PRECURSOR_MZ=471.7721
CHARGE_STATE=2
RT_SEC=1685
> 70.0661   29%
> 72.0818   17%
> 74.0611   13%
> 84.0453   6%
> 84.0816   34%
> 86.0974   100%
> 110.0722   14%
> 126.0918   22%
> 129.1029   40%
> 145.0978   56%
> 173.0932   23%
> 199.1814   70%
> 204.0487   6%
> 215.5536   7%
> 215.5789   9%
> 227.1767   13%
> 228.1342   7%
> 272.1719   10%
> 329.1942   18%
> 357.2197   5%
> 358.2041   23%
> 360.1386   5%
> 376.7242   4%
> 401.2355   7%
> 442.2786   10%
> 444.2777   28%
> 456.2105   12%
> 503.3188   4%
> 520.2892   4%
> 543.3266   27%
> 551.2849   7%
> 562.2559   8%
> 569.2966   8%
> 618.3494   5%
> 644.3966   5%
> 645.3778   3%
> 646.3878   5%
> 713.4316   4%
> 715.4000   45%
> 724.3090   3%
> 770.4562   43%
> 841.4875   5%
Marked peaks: 272.1719 [y2]; 329.1942 [y3]; 442.2786 [y4]; 543.3266 [y5]; 713.4316 [y6]; 357.2197 [y6++]; 770.4562 [y7]; 841.4875 [y8]; 173.0932 [b2]; 376.7242 [y7-H2O++]; 74.0611 [a1]; 145.0978 [a2]; 228.1342 [int GK[Acetyl]]; 70.0661 [imm P]; 86.0974 [imm L/I]; 126.0918 [imm K(ac)-NH3]
Shortlist:
#1 TAGK[Acetyl]TLGPR: 0.90
Molecular formula: C40H71N13O13
Monoisotopic mass: 941.5294 Da
Precursor error: +0.2 ppm
Bond coverage: 7 of 8
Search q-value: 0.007
Organism: Plasmodium falciparum
Measured neutral mass: 941.530 Da

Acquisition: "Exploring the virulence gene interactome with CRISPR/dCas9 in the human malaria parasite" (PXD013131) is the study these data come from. Sample organism: Plasmodium falciparum 3D7. Recorded for this sample: strain: 3D7. Digestion enzyme: trypsin. Acquisition details: instrument Q Exactive HF-X, fragmentation HCD.